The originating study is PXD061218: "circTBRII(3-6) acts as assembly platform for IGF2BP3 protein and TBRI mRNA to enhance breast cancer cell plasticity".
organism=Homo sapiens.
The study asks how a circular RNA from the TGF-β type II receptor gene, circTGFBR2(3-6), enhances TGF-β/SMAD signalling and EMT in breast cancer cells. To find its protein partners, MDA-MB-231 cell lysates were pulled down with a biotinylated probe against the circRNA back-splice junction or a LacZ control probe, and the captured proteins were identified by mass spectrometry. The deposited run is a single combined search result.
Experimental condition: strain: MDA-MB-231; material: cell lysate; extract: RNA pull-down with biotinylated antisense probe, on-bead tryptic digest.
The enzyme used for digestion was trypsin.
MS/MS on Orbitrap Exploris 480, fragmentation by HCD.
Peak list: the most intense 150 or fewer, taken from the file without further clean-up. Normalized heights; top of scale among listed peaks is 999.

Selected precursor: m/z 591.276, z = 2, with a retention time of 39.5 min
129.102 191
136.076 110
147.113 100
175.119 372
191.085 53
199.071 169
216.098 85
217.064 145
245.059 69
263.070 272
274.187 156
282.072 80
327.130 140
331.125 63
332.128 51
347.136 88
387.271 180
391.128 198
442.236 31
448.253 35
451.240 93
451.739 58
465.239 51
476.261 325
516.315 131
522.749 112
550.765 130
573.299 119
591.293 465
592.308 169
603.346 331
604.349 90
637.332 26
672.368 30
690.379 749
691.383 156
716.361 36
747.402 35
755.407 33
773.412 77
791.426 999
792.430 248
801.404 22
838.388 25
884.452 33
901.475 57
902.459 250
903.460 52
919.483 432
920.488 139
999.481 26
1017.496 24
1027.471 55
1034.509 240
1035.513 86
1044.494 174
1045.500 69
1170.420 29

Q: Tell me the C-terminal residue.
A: Arginine [R].

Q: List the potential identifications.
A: M(+15.99)DQTSSEIVR
Certainty: 0.99
Other contenders: none found

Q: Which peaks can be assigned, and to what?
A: 175.119 y1 | 199.071 b2-CH4SO | 245.059 b2-H2O | 263.070 b2 | 274.187 y2 | 327.130 b3-CH4SO | 387.271 y3 | 391.128 b3 | 451.240 y8-H2O²⁺ | 451.739 y8-H2O²⁺ isotope | 516.315 y4 | 603.346 y5 | 604.349 y5 isotope | 672.368 y6-H2O | 690.379 y6 | 691.383 y6 isotope | 773.412 y7-H2O | 791.426 y7 | 792.430 y7 isotope | 901.475 y8-H2O | 902.459 y8-NH3 | 903.460 y8-NH3 isotope | 919.483 y8 | 920.488 y8 isotope | 1034.509 y9 | 1035.513 y9 isotope

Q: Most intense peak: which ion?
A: m/z 791.426 = y7; the last 7 residues (TSSEIVR), charge 1+.

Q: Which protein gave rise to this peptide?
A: DNA-directed RNA polymerase III subunit RPC3 (POLR3C, Q9BUI4), residues 259 to 268.

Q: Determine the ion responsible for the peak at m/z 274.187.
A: mz=274.187; ion=y2; description=the last 2 residues (VR), charge 1+

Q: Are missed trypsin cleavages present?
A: The peptide contains none.